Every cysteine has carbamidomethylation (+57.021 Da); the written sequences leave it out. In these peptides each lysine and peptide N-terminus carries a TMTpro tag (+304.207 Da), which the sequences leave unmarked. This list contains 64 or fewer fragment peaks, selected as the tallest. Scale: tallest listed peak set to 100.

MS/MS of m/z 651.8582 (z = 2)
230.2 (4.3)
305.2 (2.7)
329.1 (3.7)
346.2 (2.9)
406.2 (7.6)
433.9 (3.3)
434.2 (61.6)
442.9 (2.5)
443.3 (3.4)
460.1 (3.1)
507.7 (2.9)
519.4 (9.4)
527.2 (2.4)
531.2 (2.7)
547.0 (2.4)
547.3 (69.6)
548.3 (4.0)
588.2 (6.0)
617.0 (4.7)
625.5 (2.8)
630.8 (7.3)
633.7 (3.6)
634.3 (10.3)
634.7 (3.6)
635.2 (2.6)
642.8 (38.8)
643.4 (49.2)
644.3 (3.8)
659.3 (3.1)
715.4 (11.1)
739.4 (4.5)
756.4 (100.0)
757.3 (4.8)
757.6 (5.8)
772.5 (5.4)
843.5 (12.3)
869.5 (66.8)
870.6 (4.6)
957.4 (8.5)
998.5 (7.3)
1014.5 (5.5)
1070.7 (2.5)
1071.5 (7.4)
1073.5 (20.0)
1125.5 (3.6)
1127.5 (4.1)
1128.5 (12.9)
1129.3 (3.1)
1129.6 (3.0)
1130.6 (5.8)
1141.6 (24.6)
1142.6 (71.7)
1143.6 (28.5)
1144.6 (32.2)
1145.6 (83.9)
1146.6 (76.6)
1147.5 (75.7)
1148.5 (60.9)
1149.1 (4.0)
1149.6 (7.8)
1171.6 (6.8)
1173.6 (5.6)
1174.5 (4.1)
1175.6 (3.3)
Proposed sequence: ELPAGANGGGR [confident, 99%]
Modified residues: only the fixed ones; Formula: C48[13C]7H92N16[15N]2O18; Calculated mass: 1301.7013 Da; Precursor error: +0.5 ppm; Explained intensity: 41%; Observed mass: 1301.702 Da; Residues the ladder does not order: none
Fragment annotation:
230.2 (4.3) (?)
305.2 (2.7) (?)
329.1 (3.7) (y4-NH3)
346.2 (2.9) (y4)
406.2 (7.6) (a1)
433.9 (3.3) (?)
434.2 (61.6) (b1)
442.9 (2.5) (?)
443.3 (3.4) (?)
460.1 (3.1) (y5)
507.7 (2.9) (?)
519.4 (9.4) (a2)
527.2 (2.4) (?)
531.2 (2.7) (y6)
547.0 (2.4) (?)
547.3 (69.6) (b2)
548.3 (4.0) (b2 13C)
588.2 (6.0) (y7)
617.0 (4.7) (?)
625.5 (2.8) (?)
630.8 (7.3) (?)
633.7 (3.6) (?)
634.3 (10.3) (?)
634.7 (3.6) (?)
635.2 (2.6) (?)
642.8 (38.8) (parent-H2O++)
643.4 (49.2) (?)
644.3 (3.8) (b3)
659.3 (3.1) (y8)
715.4 (11.1) (b4)
739.4 (4.5) (y9-NH3)
756.4 (100.0) (y9)
757.3 (4.8) (y9 13C)
757.6 (5.8) (?)
772.5 (5.4) (b5)
843.5 (12.3) (b6)
869.5 (66.8) (y10)
870.6 (4.6) (y10 13C)
957.4 (8.5) (b7)
998.5 (7.3) (?)
1014.5 (5.5) (b8)
1070.7 (2.5) (?)
1071.5 (7.4) (b9)
1073.5 (20.0) (?)
1125.5 (3.6) (?)
1127.5 (4.1) (?)
1128.5 (12.9) (b10)
1129.3 (3.1) (?)
1129.6 (3.0) (?)
1130.6 (5.8) (?)
1141.6 (24.6) (?)
1142.6 (71.7) (?)
1143.6 (28.5) (?)
1144.6 (32.2) (?)
1145.6 (83.9) (?)
1146.6 (76.6) (?)
1147.5 (75.7) (?)
1148.5 (60.9) (?)
1149.1 (4.0) (?)
1149.6 (7.8) (?)
1171.6 (6.8) (?)
1173.6 (5.6) (?)
1174.5 (4.1) (?)
1175.6 (3.3) (?)

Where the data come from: The sample originates from Streptomyces formicae. The enzyme used for digestion was trypsin. Instrument: Orbitrap Eclipse; fragmentation: CID. Low-resolution MS/MS; allow 0.5 m/z on fragment masses.